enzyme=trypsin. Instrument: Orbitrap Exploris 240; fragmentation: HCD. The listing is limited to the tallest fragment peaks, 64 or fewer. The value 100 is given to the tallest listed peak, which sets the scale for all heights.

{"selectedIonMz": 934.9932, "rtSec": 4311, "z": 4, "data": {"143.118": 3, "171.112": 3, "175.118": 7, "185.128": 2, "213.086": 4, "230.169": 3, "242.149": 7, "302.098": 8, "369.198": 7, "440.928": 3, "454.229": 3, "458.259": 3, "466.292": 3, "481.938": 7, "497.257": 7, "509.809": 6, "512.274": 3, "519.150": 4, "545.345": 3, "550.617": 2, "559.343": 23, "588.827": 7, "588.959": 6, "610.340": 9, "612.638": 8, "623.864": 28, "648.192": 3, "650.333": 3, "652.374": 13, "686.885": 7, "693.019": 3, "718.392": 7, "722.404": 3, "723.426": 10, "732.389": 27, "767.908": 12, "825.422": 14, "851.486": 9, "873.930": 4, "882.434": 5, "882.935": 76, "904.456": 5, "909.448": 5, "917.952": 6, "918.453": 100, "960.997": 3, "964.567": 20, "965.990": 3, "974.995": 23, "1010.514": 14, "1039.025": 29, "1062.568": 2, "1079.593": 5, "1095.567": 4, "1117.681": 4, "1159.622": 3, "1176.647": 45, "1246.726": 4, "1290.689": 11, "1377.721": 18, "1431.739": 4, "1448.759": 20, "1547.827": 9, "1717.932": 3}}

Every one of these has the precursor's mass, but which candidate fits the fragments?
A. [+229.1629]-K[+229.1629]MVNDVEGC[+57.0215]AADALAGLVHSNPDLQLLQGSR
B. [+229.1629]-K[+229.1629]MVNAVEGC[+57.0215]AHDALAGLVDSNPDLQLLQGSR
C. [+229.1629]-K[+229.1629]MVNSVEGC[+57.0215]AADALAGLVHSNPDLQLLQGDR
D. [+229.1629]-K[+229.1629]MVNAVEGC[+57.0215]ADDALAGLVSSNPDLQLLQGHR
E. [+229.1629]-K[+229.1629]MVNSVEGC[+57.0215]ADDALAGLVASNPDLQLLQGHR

Answer: E, [+229.1629]-K[+229.1629]MVNSVEGC[+57.0215]ADDALAGLVASNPDLQLLQGHR. Compare the matched b and y ions: 2 for A, 2 for B, 10 for C, 13 for D and 31 for E.

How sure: secure
Fragment matches: b13++ = 918.453 | b12++ = 882.935 | y10 = 1176.647 | b16++ = 1039.025 | b7++ = 623.864 | b9++ = 732.389 | b6++ = 559.343 | b14++ = 974.995 | y13 = 1448.759 | y8 = 964.567 | y12 = 1377.721 | b15++ = 1010.514 | b11++ = 825.422 | b8++ = 652.374 | b10++ = 767.908 | y11 = 1290.689 | y6 = 723.426 | y5 = 610.340 | y14 = 1547.827 | y7 = 851.486 | int. ADD = 302.098 | y1 = 175.118 | y3 = 369.198 | y10++ = 588.827 | y4 = 497.257 | int. LQ = 242.149 | b5++ = 509.809 | b13-H2O++ = 909.448 | y9 = 1079.593 | int. PD = 213.086 | b17++ = 1095.567 | b7 = 1246.726 | b6 = 1117.681 | b12-H2O++ = 873.930 | y13-NH3 = 1431.739 | int. GL = 171.112 | y10-NH3 = 1159.622 | y16 = 1717.932 | whole tag = 230.169 | b14-H2O++ = 965.990 | int. PDLQ = 454.229 | b4++ = 466.292 | int. GL-CO = 143.118 | int. AL = 185.128 | y9-NH3 = 1062.568